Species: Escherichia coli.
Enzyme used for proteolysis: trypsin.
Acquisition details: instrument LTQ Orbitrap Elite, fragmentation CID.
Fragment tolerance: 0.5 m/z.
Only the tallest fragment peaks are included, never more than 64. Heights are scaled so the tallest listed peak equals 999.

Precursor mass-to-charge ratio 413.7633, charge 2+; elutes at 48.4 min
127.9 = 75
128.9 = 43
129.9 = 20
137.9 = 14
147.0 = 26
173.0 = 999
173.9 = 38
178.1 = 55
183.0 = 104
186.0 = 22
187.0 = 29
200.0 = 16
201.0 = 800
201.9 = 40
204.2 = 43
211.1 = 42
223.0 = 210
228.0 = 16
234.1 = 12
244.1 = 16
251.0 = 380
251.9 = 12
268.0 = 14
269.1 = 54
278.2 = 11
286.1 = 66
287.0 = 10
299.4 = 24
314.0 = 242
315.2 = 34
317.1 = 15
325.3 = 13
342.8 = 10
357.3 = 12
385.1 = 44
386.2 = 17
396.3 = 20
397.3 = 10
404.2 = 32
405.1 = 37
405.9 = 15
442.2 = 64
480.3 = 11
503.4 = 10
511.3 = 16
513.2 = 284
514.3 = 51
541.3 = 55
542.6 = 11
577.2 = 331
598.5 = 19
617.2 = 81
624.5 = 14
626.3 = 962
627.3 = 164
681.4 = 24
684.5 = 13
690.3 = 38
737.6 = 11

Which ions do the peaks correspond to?
173.0 -> a2, 626.3 -> y6, 201.0 -> b2, 513.2 -> y5, 314.0 -> y6(2+) or b3, 627.3 -> y6 M+1, 183.0 -> b2-H2O, 442.2 -> y4, 541.3 -> b5, 269.1 -> y3-NH3, 514.3 -> y5 M+1, 385.1 -> b4

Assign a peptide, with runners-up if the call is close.
SIIARPVA
Confidence in the match: secure
Alternatives: -

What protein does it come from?
Exoribonuclease 2 (rnb, Q8X7D6), residues 637 to 644.

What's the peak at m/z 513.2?
Assignment for m/z 513.2: y5, i.e. the last 5 residues (ARPVA), charge 1+.

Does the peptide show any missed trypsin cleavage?
None were missed.

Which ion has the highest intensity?
m/z 173.0: a2, the first 2 residues (SI), charge 1+, minus CO.